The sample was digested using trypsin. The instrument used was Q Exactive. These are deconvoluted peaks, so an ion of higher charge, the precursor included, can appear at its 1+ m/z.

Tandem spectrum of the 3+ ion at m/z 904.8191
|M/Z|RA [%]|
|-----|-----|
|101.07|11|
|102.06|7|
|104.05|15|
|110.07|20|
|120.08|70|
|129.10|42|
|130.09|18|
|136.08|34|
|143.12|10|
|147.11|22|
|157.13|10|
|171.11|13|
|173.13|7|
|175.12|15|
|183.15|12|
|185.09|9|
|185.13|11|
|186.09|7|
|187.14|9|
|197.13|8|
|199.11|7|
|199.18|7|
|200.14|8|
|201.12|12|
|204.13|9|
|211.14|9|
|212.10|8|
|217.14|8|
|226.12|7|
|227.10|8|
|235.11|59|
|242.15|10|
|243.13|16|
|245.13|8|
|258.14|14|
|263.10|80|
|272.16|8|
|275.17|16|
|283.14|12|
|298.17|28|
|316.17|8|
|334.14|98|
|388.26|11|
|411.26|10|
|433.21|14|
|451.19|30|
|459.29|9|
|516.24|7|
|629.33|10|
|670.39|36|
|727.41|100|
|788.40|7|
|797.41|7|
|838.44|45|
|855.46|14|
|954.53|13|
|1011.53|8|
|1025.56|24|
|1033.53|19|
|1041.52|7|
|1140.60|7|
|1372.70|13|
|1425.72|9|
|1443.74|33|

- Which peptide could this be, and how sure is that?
  DFAVTITERPELAMLAVQGPNALQK
Confidence: confident, 99%

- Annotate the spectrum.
  101.07 (imm. Q); 102.06 (imm. E); 104.05 (imm. M); 120.08 (imm. F); 129.10 (y1-H2O); 130.09 (y1-NH3); 143.12 (internal-AV-CO); 147.11 (y1); 157.13 (internal-LA-CO); 171.11 (internal-AV); 173.13 (internal-VT-CO); 185.13 (internal-LA); 186.09 (internal-QG); 199.11 (internal-PE-CO); 201.12 (internal-VT); 212.10 (internal-PN); 217.14 (internal-ML-CO); 227.10 (internal-PE); 235.11 (a2); 242.15 (internal-LQ); 243.13 (internal-EL); 245.13 (internal-ML); 258.14 (y2-NH3); 263.10 (b2); 272.16 (internal-AVT); 275.17 (y2); 283.14 (internal-QGP); 316.17 (internal-LAM); 334.14 (b3); 388.26 (y3); 433.21 (b4); 459.29 (y4); 516.24 (b5-H2O); 629.33 (b6-H2O); 670.39 (y6); 727.41 (y7); 838.44 (y8-NH3); 855.46 (y8); 954.53 (y9); 1025.56 (y10); 1033.53 (b9); 1140.60 (y21++); 1372.70 (b12); 1425.72 (b13-H2O); 1443.74 (b13)

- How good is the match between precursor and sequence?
  m/z calculated: 904.8178. Resulting error: +1.4 ppm.

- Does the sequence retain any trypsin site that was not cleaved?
  Zero missed sites.